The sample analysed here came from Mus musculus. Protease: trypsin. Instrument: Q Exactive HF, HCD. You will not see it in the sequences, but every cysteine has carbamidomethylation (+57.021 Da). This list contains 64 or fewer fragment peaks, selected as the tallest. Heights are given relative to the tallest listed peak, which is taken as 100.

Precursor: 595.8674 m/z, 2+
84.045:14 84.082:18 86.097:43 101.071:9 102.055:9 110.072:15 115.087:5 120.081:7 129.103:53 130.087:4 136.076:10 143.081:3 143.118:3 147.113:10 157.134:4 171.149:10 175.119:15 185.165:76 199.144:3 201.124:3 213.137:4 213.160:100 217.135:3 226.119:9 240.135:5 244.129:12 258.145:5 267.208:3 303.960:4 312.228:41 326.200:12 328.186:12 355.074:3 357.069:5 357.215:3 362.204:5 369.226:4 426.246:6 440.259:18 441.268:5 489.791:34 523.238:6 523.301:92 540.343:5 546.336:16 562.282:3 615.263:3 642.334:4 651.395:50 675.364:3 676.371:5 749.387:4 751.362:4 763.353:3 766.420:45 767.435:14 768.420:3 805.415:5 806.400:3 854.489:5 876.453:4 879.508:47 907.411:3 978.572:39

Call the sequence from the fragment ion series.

The neutral mass calculated from the precursor m/z 595.8674 and charge 2+ is 1189.720 Da.

y ladder, starting at 19.018 for water plus a proton, read from the C-terminus:
y1 175.119: +156.101 = R
y3 369.226: +194.107 = possibly P + P
y4 426.246: +57.020 = G
y5 523.301: +97.055 = P
y6 651.395: +128.094 = K
y7 766.420: +115.025 = D
y8 879.508: +113.088 = L/I
y9 978.572: +99.064 = V
The last y ion falls 212.16 short of MH+, which corresponds to maybe L/I + V; order not shown

b ladder from the N-terminus, baseline proton = 1.007:
b2 213.160: +212.153 = maybe L/I + V; order not shown
b3 312.228: +99.068 = V
b5 540.343: +228.115 = maybe D + L/I, or E + V; order not shown

The steps fix (212.153 Da)VLDKPG(194.107 Da)R, where a mass stands for residues that they leave open. L = Leu or Ile.

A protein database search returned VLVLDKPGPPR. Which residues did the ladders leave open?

VL accounts for the 212.153 gap (calc. 212.152).
PP accounts for the 194.107 gap (calc. 194.106).
The whole peptide comes to 1189.718 Da, against 1189.720 measured.

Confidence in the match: 99%
Peaks accounted for: y1 175.119; y3 369.226; y4 426.246; y5 523.301; y6 651.395; y6(2+) 326.200; y7 766.420; y8 879.508; y8(2+) 440.259; y9 978.572; y9(2+) 489.791; y10(2+) 546.336; b2 213.160; b3 312.228; b5 540.343; y7-NH3 749.387; a2 185.165; int(DK) 244.129; int(VLD) 328.186; int(LDK) 357.215; int(LVLD) 441.268; immonium K-NH3 84.082; immonium L/I 86.097